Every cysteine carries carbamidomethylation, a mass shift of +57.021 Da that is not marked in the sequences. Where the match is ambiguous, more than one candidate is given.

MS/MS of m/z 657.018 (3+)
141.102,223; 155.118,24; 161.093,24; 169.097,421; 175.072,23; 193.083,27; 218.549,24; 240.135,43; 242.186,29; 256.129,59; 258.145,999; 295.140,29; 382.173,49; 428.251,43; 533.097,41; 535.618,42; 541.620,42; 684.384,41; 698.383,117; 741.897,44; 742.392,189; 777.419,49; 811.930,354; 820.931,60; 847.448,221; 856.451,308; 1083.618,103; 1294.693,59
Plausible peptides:
  IKADKADKAAASGPASASAPAA - fairly high, 90%
Modifications: none
Elemental formula: C83H141N25O30
Calculated monoisotopic mass: 1968.0276 Da
Cleavages seen: 9 of 21
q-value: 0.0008
Protein: Integral membrane protein 2C (Itm2c, Q91VK4)
Organism: Mus musculus
Measured neutral mass: 1968.032 Da
Residues the ladder does not order: I1-K2, A3-D4, K5-A11, S12-A15
Fragment annotation: int PA-CO 141.102 | y2 161.093 | int PA 169.097 | y3-H2O 240.135 | b2 242.186 | int PAS 256.129 | y3 258.145 | b4 428.251 | b15^2+ 698.383 | b16^2+ 741.897 | b17^2+ 777.419 | b18-H2O^2+ 811.930 | b18^2+ 820.931 | b19-H2O^2+ 847.448 | b19^2+ 856.451 | b11 1083.618

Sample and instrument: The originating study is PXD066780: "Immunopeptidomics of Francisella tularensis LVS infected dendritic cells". The peptides under study were measured in the absence of a protease digestion step. The instrument used was Q Exactive.